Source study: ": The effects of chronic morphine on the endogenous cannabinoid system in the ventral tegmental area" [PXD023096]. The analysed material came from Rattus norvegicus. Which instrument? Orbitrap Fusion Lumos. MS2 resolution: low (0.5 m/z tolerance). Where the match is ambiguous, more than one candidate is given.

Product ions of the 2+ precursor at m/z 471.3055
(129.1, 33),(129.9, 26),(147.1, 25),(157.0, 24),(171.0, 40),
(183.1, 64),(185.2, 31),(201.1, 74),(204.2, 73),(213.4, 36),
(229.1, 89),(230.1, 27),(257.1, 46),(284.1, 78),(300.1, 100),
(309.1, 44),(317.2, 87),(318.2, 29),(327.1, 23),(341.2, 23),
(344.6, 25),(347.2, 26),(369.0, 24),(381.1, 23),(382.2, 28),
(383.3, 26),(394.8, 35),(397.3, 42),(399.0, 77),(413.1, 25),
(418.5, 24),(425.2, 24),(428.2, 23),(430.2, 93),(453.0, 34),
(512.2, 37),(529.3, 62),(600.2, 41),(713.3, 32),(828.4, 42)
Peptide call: (+42.01)-IEKVILGK - 95%; IEK(+42.01)VILGK - 5%
Mods: acetylation on the N-terminus
Monoisotopic mass: 940.5957 Da
Precursor mass error: +0.8 ppm
Intensity explained: 28%
Bond coverage: 5 of 7
Measured neutral mass: 940.596 Da
Residues the ladder does not order: I1-K3
Matched peaks, taking the likeliest candidate: 430.2 = y4, 317.2 = y3, 204.2 = y2, 529.3 = y5, 257.1 = a2, 512.2 = b4, 129.1 = y1-H2O, 147.1 = y1, 413.1 = b3